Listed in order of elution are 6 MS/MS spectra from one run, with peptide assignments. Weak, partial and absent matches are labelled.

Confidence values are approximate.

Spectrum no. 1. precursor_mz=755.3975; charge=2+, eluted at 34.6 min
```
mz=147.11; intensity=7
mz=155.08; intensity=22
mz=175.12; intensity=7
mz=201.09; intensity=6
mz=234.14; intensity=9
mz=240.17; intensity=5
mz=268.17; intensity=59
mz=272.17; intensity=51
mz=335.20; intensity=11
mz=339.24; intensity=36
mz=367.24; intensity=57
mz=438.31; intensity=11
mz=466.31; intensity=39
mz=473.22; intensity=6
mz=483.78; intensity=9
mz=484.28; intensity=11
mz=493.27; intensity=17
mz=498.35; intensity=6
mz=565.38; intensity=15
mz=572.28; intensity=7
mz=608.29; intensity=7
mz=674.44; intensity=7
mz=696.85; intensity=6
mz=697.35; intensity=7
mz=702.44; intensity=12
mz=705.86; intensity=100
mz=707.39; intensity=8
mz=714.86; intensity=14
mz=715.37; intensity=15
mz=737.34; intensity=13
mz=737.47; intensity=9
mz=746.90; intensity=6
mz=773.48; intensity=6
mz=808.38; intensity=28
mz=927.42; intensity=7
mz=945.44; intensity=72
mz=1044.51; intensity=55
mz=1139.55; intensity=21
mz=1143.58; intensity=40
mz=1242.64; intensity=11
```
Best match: no confident match

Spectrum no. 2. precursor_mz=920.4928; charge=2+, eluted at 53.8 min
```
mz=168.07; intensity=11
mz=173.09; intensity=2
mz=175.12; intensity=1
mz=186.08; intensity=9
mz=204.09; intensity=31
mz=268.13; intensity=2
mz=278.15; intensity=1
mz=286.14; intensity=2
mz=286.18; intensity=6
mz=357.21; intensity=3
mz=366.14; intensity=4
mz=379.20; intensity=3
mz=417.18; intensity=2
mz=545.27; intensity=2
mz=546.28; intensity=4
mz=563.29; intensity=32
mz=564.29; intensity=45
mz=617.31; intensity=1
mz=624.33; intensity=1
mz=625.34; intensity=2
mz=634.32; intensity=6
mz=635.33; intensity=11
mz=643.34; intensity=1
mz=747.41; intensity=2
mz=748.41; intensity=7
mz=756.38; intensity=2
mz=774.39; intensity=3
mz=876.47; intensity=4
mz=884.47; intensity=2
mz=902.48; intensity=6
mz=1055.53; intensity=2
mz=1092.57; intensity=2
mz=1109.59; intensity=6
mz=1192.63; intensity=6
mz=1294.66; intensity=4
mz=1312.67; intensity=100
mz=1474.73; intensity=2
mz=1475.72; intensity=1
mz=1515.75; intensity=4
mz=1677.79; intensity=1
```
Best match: no confident match

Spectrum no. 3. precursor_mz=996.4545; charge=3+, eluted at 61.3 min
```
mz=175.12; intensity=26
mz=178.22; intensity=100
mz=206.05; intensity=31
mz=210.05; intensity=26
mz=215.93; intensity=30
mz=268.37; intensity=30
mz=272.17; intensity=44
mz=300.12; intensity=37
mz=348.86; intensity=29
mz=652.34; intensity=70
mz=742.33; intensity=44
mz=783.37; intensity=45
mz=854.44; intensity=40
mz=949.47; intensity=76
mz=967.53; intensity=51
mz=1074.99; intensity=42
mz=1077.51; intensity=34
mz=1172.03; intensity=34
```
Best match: unknown

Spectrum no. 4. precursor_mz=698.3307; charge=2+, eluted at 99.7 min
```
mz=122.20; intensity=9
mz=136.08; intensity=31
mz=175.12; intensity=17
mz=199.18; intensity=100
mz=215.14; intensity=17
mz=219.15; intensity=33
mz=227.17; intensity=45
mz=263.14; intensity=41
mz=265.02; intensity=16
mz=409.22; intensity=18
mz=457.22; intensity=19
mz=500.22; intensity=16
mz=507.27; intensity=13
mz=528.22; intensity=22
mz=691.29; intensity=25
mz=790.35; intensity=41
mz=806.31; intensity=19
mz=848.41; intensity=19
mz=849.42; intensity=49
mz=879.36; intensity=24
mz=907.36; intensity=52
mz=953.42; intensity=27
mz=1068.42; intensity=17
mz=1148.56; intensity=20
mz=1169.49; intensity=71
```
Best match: no reliable match

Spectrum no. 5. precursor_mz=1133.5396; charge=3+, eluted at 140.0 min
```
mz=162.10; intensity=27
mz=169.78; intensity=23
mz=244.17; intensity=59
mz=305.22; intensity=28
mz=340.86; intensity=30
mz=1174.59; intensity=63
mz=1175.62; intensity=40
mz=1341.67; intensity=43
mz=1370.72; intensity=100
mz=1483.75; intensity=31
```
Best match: YSSDPTGALTEDSIDDTFLPVPEYINQSVPK
Reliability: 0.60
What each peak is: {"244.17": "y2", "1174.59": "y10", "1370.72": "y12"}

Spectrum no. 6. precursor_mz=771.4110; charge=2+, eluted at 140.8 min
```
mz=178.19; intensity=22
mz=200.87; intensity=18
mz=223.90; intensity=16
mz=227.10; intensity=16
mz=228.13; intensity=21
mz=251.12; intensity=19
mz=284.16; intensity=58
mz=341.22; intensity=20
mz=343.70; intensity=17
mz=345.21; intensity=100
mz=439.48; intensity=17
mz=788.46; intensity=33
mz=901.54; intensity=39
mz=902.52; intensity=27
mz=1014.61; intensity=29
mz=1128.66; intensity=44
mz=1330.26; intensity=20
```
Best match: no peptide assigned

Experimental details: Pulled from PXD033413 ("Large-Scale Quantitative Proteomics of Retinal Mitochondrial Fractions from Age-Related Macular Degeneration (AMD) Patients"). The biological source of the sample is Homo sapiens. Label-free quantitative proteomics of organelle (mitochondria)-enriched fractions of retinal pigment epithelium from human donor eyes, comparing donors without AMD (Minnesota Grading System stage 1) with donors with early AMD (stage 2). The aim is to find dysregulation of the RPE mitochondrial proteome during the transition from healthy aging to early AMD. Conditions of this sample: material: retinal pigment epithelium, organelle-enriched fraction; clinical group: no AMD (Minnesota Grading System stage 1). Enzymatic digestion was performed using trypsin. The experiment used Orbitrap Fusion Lumos as its mass spectrometer.